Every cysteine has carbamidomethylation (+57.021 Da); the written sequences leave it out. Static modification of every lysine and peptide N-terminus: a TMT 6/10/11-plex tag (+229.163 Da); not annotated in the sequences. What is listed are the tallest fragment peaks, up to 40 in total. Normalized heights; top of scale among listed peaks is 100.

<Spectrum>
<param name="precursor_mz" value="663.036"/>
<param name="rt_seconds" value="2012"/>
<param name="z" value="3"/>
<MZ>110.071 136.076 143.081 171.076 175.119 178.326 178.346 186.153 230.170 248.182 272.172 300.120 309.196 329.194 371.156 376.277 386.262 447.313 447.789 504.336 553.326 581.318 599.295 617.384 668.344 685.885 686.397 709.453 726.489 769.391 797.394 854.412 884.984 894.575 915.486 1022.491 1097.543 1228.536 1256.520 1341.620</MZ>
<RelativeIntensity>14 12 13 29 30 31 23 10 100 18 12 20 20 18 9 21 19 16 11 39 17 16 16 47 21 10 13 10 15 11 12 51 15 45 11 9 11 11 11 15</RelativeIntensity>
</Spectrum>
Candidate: TSYSEGPAAPAPKPR (90%)
Mods: only the fixed ones
Elemental formula: C83[13C]8H145N21[15N]2O26
Calculated monoisotopic mass: 1986.0940 Da
Matched intensity: 46%
Organism: Homo sapiens
Measured neutral mass: 1986.086 Da
Peptide ends: one end was not made by the enzyme
Order taken from the database: T1-Y3, P7-A8, P10-A11, P12-K13
Peak assignments:
- 230.170: cleaved tag
- 854.412: b6
- 894.575: y6
- 175.119: y1
- 668.344: b4
- 553.326: a3
- 581.318: b3
- 726.489: y4
- 136.076: imm(Y)
- 272.172: y2
- 797.394: b5
- 447.789: y6(2+)
- 769.391: a5
- 709.453: y4-NH3
- 371.156: int(SEGP)
- 1022.491: b8

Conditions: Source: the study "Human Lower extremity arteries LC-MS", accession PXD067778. The sample was obtained from Homo sapiens. The study screens proteins in lower extremity arteries from patients with type 2 diabetes and from non-diabetic controls to find therapeutic targets for diabetic vascular complications. Three diabetic and three control artery samples, obtained at amputation, were labelled with a 6-plex TMT and measured together in repeated injections. Sample details: material: lower extremity artery. Cleaved with trypsin. These are HCD spectra acquired on TripleTOF 5600.